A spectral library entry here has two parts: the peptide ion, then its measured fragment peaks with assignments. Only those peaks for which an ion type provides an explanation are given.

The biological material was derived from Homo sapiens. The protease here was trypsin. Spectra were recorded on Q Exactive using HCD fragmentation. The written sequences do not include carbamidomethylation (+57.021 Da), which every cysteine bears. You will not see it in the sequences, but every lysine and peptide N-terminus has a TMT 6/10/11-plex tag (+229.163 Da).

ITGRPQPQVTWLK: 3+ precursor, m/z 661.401
• 159.092/158 imm. W
• 230.170/1000 tag ion
• 315.259/162 a1
• 325.187/96 PQV internal
• 329.216/75 b4++
• 343.255/207 b1
• 369.229/69 b5-NH3++
• 376.276/715 y1
• 426.235/33 PQVT internal
• 433.257/76 b6-NH3++
• 441.772/29 b6++
• 444.302/97 b2
• 473.328/98 a3
• 489.360/404 y2
• 501.322/65 b3
• 554.327/166 b8++
• 603.861/94 b9++
• 640.397/443 b4-NH3
• 645.380/33 b10-H2O++
• 654.385/193 b10++
• 657.422/68 b4
• 675.439/268 y3
• 738.416/61 b11-H2O++
• 747.424/198 b11++
• 754.483/30 b5
• 769.956/62 y11++
• 776.486/344 y4
• 803.970/104 b12++
• 820.478/133 y12++
• 820.980/151 y12++ isotope
• 865.510/299 b6-NH3
• 875.559/146 y5
• 882.535/29 b6
• 1003.610/31 y6
• 1100.665/176 y7
• 1178.725/57 a9
• 1206.718/34 b9
• 1307.771/28 b10
• 1325.778/90 y9
• 1465.839/59 a11
• 1466.850/66 a11 isotope
• 1493.842/35 b11
Conf.: 99%

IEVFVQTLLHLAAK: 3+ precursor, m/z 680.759
• 120.081/98 imm. F
• 187.144/31 TL-CO internal
• 212.103/130 QT-H2O internal
• 215.139/11 TL internal
• 219.149/25 VF-CO internal
• 223.156/201 LH-CO internal
• 228.134/58 VQ internal
• 230.114/51 QT internal
• 230.170/312 tag ion
• 247.144/21 VF internal
• 251.150/250 LH internal
• 315.260/59 a1
• 322.187/27 HLA internal
• 343.255/108 b1
• 364.235/69 LLH internal
• 376.276/342 y1
• 384.751/128 y5++
• 393.226/12 HLAA internal
• 444.302/24 a2
• 447.313/411 y2
• 472.297/245 b2
• 500.339/12 y3-H2O
• 518.351/1000 y3
• 543.370/60 a3
• 571.367/392 b3
• 631.435/656 y4
• 690.440/52 a4
• 705.421/36 b10++
• 718.435/801 b4
• 761.966/10 b11++
• 768.494/301 y5
• 789.508/46 a5
• 817.504/460 b5
• 881.579/93 y6
• 917.567/23 a6
• 945.562/255 b6
• 994.665/11 y7
• 1018.620/23 a7
• 1028.598/226 b7-H2O
• 1046.610/233 b7
• 1131.692/10 a8
• 1141.683/116 b8-H2O
• 1159.695/109 b8
• 1272.778/117 b9
Conf.: 99%